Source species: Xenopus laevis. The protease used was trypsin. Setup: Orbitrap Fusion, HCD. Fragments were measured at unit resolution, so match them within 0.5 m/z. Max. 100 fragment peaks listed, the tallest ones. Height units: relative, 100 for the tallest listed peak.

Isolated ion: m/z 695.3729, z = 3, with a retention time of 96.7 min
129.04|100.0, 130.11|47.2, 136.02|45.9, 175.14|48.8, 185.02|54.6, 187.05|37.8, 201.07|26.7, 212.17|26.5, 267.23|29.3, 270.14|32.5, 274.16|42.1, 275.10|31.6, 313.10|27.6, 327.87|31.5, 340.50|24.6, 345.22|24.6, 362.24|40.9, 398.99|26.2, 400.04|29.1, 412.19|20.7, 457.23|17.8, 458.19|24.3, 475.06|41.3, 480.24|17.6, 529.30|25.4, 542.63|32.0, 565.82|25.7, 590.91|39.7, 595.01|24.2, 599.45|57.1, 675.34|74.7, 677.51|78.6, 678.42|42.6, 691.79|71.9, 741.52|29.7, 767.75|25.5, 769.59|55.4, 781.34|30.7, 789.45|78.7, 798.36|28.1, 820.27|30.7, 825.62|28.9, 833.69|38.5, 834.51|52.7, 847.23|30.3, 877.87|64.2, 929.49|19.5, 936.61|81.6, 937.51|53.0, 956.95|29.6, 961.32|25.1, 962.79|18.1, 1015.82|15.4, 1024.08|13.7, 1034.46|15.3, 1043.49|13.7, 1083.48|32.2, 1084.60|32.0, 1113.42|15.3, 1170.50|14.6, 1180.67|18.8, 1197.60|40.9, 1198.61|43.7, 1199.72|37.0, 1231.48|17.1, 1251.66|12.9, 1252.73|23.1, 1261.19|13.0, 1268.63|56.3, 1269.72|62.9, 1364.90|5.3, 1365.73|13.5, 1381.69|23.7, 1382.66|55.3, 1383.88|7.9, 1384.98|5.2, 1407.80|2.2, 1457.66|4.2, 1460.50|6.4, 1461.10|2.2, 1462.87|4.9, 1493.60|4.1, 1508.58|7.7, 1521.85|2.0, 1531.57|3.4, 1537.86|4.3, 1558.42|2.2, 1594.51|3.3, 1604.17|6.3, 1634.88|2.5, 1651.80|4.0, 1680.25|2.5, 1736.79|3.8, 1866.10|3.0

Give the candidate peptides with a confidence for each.
AGTTSEGVLANFFNSLLSKK (firm, 99%)

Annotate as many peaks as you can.
129.04 → b2+
313.10 → b4-H2O+
345.22 → y3-NH3+
362.24 → y3+
400.04 → b5-H2O+ or y10+++
457.23 → y4-H2O+
458.19 → y4-NH3+
565.82 → b12-H2O++
599.45 → y10++
675.34 → y6+
691.79 → y12++
769.59 → y14++
789.45 → y7+
798.36 → b9-H2O+
833.69 → y15++
877.87 → y16++
936.61 → y8+
937.51 → y8+ M+1
1083.48 → y9+
1197.60 → y10+
1251.66 → y11-NH3+
1268.63 → y11+
1381.69 → y12+
1462.87 → y13-H2O+
1537.86 → y14+
1736.79 → y16-NH3+

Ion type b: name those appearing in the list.
b2.

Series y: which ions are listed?
y3, y6, y7, y8, y9, y10, y11, y12, y14, y15 and y16.